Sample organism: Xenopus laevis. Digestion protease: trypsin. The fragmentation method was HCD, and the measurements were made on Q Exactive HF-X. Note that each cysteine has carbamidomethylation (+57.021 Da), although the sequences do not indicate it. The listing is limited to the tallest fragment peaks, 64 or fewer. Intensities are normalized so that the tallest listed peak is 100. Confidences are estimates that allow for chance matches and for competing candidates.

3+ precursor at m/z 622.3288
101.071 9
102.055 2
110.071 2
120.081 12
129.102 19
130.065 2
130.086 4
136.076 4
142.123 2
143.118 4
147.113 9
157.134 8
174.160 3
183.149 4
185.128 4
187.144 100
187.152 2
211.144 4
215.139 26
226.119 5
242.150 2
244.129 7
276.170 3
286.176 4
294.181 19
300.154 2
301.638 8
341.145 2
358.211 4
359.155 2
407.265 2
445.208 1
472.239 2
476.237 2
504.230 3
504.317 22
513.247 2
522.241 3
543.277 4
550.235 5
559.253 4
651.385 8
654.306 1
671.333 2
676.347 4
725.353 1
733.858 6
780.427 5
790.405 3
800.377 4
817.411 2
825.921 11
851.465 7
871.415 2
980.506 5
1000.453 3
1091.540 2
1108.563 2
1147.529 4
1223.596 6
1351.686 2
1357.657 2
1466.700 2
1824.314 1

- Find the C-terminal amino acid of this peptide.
  K (lysine).

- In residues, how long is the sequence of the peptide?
  16 amino acid residues.

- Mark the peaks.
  {"147.11": "y1", "294.18": "y2", "407.27": "y3", "504.32": "y4", "651.39": "y5", "780.43": "y6", "851.47": "y7", "980.51": "y8", "1108.56": "y9", "1223.60": "y10", "1351.69": "y11", "676.35": "y11²⁺", "733.86": "y12²⁺", "790.41": "y13²⁺", "825.92": "y14²⁺", "215.14": "b2", "286.18": "b3", "543.28": "b10²⁺", "129.10": "y1-H2O", "130.09": "y1-NH3", "276.17": "y2-H2O", "1091.54": "y9-NH3", "725.35": "y12-NH3²⁺", "817.41": "y14-NH3²⁺", "187.14": "a2", "157.13": "internal LA-CO", "183.15": "internal PI-CO", "185.13": "internal LA", "211.14": "internal PI", "244.13": "internal DK", "300.15": "internal ALD", "358.21": "internal FPI", "359.16": "internal DKD", "445.21": "internal AEFP", "472.24": "internal LDKD", "101.07": "Q immonium", "102.06": "E immonium", "120.08": "F immonium"}

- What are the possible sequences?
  {"TLALDKDQEAEFPIFK": 0.99}

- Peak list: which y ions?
  y1, y2, y3, y4, y5, y6, y7, y8, y9, y10, y11, y12, y13 and y14.

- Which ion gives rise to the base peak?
  m/z 187.144 represents a2, namely the first 2 residues (TL), charge 1+, minus CO.